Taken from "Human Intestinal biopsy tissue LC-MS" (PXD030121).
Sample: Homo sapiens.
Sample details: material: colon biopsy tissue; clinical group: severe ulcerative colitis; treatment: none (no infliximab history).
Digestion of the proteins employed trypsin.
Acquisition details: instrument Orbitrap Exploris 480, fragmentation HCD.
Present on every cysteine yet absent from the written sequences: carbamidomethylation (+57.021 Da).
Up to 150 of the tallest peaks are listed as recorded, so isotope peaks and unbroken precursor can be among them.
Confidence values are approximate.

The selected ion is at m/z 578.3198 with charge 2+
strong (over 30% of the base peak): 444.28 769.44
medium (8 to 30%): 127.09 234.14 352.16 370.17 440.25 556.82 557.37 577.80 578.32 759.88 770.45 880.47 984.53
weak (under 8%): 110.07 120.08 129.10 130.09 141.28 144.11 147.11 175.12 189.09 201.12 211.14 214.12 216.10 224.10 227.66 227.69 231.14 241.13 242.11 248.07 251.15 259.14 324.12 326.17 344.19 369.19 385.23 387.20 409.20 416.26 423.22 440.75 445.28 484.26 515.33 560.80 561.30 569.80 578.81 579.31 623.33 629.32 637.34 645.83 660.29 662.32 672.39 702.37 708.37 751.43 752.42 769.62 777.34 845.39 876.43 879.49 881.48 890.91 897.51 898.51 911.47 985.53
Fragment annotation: 129.10 -> y1-H2O; 130.09 -> y1-NH3; 144.11 -> a1; 147.11 -> y1; 201.12 -> internal IS; 216.10 -> internal SQ; 231.14 -> a2; 234.14 -> y2; 241.13 -> b2-H2O; 242.11 -> b2-NH3; 259.14 -> b2; 369.19 -> b3-H2O; 370.17 -> b3-NH3; 385.23 -> y7++; 387.20 -> b3; 423.22 -> internal PDLP; 440.25 -> y8-H2O++; 440.75 -> y8-H2O++ isotope; 444.28 -> y4; 445.28 -> y4 isotope; 484.26 -> b4; 557.37 -> y5; 569.80 -> parent-NH3++; 623.33 -> internal PDLPIS; 672.39 -> y6; 751.43 -> y7-H2O; 752.42 -> y7-NH3; 769.44 -> y7; 770.45 -> y7 isotope; 879.49 -> y8-H2O; 880.47 -> y8-NH3; 897.51 -> y8; 898.51 -> y8 isotope; 984.53 -> y9; 985.53 -> y9 isotope
Putative IDs:
1. K(+43.01)SQPDLPISK (prob. 90%)
Mods: carbamylation on K1 | Theoretical neutral mass: 1154.6295 Da | Precursor error: -3.9 ppm | Intensity explained: 65% | Bond coverage: 8 of 9 | From protein: Lymphocyte-specific protein 1 (LSP1, P33241) | Protein's organism: Homo sapiens | Observed mass: 1154.625 Da | Stretches of unproven order: P7-I8